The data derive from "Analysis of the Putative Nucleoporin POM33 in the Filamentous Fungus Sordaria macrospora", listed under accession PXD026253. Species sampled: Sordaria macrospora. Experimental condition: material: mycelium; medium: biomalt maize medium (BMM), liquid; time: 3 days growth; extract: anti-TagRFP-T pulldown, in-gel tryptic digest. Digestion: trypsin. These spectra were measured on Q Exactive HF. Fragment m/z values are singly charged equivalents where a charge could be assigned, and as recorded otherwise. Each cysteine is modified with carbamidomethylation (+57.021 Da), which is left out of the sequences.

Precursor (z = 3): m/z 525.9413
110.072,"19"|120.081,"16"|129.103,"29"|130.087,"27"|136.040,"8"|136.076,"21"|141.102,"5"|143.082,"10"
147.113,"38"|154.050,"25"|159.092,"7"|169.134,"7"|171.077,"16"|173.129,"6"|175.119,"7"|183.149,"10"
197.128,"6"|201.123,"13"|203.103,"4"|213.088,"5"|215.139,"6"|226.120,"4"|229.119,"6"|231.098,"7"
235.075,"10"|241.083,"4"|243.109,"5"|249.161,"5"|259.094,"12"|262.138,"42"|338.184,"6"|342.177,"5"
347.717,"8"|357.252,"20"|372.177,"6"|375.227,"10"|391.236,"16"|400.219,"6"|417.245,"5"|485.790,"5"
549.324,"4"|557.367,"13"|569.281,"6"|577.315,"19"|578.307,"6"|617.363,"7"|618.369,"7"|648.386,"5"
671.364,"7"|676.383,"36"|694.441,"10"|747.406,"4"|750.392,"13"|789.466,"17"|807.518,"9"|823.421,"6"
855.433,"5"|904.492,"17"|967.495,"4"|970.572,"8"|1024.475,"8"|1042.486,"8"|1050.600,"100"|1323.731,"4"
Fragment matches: 147.11: y1, 357.25: y3, 557.37: y5, 347.72: y6²⁺, 807.52: y7, 970.57: y8, 485.79: y8²⁺, 235.08: b2, 129.10: y1-H2O, 130.09: y1-NH3, 1323.73: y11-H2O, 171.08: b2-CH4SO, 1042.49: b9-CH4SO, 338.18: int(LHS), 372.18: int(EEI), 110.07: Imm-H, 136.08: Imm-Y
Proposed peptide: SM[+15.9949]EEIYLHSLPIK
Match confidence: 0.99
Chemical formula: C71H114N16O22S
Precursor error: +0.4 ppm
Explained intensity: 31%
Backbone bonds with an ion: 7 of 12
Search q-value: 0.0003
Protein match: Small ribosomal subunit protein uS5 (SMACR_07419, A0A8S8ZMB3)
Protein positions: 62-74
Observed mass: 1574.802 Da
Order not shown by the fragments: S1-M2, E3-I5, S9-L10, P11-I12